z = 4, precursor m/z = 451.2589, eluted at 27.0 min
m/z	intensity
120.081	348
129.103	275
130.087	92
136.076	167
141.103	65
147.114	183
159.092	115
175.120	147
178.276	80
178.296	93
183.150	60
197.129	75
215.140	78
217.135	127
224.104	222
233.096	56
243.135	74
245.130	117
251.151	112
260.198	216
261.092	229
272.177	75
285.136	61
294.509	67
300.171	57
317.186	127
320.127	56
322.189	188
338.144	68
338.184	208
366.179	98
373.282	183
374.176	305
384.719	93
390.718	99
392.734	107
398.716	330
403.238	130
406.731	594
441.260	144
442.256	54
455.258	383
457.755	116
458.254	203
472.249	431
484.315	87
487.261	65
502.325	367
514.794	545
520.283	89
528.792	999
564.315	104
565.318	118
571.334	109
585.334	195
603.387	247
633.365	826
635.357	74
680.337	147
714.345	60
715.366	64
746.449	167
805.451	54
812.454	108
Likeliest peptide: RKHNYLPFIMELLK, probability 0.99
Mods: none
Formula: C85H136N22O19S
Theoretical neutral mass: 1801.0073 Da
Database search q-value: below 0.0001
Source protein: Ubiquitin carboxyl-terminal hydrolase isozyme L5 (Uchl5, Q9WUP7)
Residues: 288-301
Taxon: Mus musculus
Neutral mass: 1801.006 Da
Fragment assignments: 147.114 y1 | 260.198 y2 | 373.282 y3 | 502.325 y4 | 633.365 y5 | 317.186 y5 2+ | 746.449 y6 | 812.454 b6 | 406.731 b6 2+ | 455.258 b7 2+ | 528.792 b8 2+ | 585.334 b9 2+ | 129.103 y1-H2O | 130.087 y1-NH3 | 484.315 y4-H2O | 520.283 b8-NH3 2+ | 215.140 int EL-CO | 217.135 int PF-CO | 233.096 int ME-CO | 243.135 int EL | 245.130 int PF | 261.092 int ME | 374.176 int IME | 487.261 int IMEL | 120.081 immonium F | 136.076 immonium Y

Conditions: Biological source: Mus musculus. Experimental condition: material: chromatoid body from testis; genotype: control (Smg6 floxed, Ngn3-Cre negative); extract: DDX4 immunoprecipitation (chromatoid body isolation). Protease for the digest: trypsin. Spectra were acquired by HCD fragmentation; the instrument was LTQ Orbitrap Elite.